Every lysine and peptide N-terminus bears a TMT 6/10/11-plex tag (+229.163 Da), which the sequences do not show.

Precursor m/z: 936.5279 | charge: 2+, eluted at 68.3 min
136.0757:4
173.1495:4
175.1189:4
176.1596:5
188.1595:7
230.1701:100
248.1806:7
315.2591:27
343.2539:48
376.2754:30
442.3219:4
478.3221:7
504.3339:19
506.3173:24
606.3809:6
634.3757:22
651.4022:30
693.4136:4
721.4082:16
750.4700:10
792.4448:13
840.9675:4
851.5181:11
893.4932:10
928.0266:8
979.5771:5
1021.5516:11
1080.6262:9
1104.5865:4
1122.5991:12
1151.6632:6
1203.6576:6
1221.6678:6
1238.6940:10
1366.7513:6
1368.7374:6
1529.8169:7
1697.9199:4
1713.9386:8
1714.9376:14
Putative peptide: LYQSATQTVFQK
Estimated confidence: firm, 99%
PTMs: only the fixed ones; Mass error: -7.8 ppm; Explained intensity: 89%; Bonds covered: 11 of 11; Protein match: Geranylgeranyl transferase type-2 subunit alpha (RABGGTA, F6WEB8)
Assigned peaks:
y1 376.2754
y2 504.3339
y3 651.4022
y4 750.4700
y5 851.5181
y6 979.5771
y7 1080.6262
y8 1151.6632
y9 1238.6940
y10 1366.7513
y11 1529.8169
b1 343.2539
b2 506.3173
b3 634.3757
b4 721.4082
b5 792.4448
b6 893.4932
b7 1021.5516
b8 1122.5991
b9 1221.6678
b10 1368.7374
b8-H2O 1104.5865
b9-H2O 1203.6576
a1 315.2591
a2 478.3221
a3 606.3809
a4 693.4136
p-NH3²⁺ 928.0266
immonium Y 136.0757
tag ion 230.1701

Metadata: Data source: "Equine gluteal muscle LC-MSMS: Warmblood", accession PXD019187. The sample under study is from Equus caballus. Sample conditions: strain: Warmblood; material: gluteus medius muscle; mixed groups: myofibrillar myopathy and control horses in one TMT10 set; extract: RIPA buffer protein extract, tryptic peptides. The digestion used trypsin. MS instrument: Q Exactive HF.